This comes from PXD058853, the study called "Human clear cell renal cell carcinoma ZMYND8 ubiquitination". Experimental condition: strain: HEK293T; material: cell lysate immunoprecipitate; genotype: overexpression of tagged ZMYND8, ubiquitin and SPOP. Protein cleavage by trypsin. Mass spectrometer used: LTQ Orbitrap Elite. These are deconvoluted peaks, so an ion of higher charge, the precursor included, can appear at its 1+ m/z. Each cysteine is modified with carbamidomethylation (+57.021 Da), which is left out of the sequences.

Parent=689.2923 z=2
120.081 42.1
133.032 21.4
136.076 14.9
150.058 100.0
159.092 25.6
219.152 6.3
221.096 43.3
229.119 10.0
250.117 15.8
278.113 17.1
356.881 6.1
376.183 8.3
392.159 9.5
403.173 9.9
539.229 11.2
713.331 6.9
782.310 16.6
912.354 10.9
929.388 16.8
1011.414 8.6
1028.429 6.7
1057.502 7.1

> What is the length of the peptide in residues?
Residues: 12.

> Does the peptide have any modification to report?
Negative.

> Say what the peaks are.
* 150.06 = y1
* 221.10 = y2
* 278.11 = b2
* 392.16 = b3
* 539.23 = b4
* 782.31 = b7
* 929.39 = b8
* 1028.43 = b9
* 912.35 = b8-NH3
* 1011.41 = b9-NH3
* 250.12 = a2
* 229.12 = int. VE
* 120.08 = Imm-F
* 136.08 = Imm-Y

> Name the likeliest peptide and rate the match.
NYNFGGEFVEAM (confidence 0.99)

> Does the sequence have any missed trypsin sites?
None present.

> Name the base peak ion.
The peak at m/z 150.058 is the ion y1, which here means the last residue (M), charge 1+.

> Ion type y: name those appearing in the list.
y1 and y2.